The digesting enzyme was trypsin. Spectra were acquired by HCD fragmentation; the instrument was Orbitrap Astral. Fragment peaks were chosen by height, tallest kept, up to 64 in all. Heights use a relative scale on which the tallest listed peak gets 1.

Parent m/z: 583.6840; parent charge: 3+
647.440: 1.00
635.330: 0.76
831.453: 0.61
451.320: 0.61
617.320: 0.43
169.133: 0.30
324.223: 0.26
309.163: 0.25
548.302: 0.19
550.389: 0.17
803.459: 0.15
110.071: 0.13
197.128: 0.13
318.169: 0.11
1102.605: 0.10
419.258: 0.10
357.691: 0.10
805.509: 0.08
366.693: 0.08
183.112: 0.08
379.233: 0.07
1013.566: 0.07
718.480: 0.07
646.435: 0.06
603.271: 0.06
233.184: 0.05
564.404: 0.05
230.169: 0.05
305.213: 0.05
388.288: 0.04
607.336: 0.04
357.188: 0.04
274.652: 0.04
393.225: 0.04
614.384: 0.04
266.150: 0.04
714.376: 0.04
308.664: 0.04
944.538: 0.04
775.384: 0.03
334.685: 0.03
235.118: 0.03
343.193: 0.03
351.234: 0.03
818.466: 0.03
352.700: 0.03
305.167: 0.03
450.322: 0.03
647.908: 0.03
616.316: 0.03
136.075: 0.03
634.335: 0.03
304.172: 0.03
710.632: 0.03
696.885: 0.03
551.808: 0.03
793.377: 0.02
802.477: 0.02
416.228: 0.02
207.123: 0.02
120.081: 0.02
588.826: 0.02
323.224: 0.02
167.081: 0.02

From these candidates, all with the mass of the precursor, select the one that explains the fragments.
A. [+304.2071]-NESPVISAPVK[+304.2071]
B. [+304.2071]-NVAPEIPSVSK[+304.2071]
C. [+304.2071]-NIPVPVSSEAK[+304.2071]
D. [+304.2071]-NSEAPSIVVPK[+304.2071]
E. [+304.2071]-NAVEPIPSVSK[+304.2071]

Select A ([+304.2071]-NESPVISAPVK[+304.2071]).

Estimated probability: 99%
Fragment matches: 169.133 = internal PV-CO | 197.128 = internal PV | 305.213 = tag ion | 324.223 = y3++ | 419.258 = b1 | 451.320 = y1 | 548.302 = b2 | 550.389 = y2 | 607.336 = a3 | 617.320 = b3-H2O | 635.330 = b3 | 647.440 = y3 | 714.376 = b4-H2O | 718.480 = y4 | 803.459 = a5 | 805.509 = y5 | 831.453 = b5 | 944.538 = b6 | 1013.566 = b7-H2O | 1102.605 = b8